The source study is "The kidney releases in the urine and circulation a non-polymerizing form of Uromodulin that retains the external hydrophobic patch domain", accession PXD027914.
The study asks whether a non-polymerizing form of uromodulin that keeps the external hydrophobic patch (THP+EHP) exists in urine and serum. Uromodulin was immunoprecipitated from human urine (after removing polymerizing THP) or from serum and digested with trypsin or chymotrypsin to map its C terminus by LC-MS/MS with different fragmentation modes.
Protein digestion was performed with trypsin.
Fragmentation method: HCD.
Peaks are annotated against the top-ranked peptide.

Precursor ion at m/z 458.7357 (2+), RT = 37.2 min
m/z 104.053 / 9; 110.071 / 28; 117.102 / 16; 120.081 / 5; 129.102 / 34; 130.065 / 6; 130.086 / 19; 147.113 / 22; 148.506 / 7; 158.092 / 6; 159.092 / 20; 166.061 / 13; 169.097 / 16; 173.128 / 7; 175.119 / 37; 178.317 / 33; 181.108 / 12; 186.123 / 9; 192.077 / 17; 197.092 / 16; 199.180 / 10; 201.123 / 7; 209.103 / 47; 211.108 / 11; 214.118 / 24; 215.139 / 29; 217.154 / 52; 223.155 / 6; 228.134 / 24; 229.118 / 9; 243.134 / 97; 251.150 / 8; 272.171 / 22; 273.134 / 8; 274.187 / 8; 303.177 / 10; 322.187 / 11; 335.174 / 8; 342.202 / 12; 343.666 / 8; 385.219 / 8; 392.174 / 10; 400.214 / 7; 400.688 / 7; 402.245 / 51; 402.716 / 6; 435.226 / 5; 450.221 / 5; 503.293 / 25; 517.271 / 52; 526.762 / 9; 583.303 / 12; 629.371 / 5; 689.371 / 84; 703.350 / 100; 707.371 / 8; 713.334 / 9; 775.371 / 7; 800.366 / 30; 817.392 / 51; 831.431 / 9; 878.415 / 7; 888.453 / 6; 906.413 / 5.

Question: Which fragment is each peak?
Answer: 158.092 is y1-NH3; 159.092 is immonium W; 175.119 is y1; 186.123 is a2; 197.092 is b2-NH3; 214.118 is b2; 274.187 is y2; 343.666 is y5-NH3++; 385.219 is y3-NH3; 400.688 is y6-NH3++; 402.245 is y3; 450.221 is precursor-NH3++; 517.271 is y4; 703.350 is y5; 800.366 is y6-NH3; 817.392 is y6

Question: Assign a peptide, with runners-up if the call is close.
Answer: {"VNWDQVR": "near certain"}

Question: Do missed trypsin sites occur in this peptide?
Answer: There are none.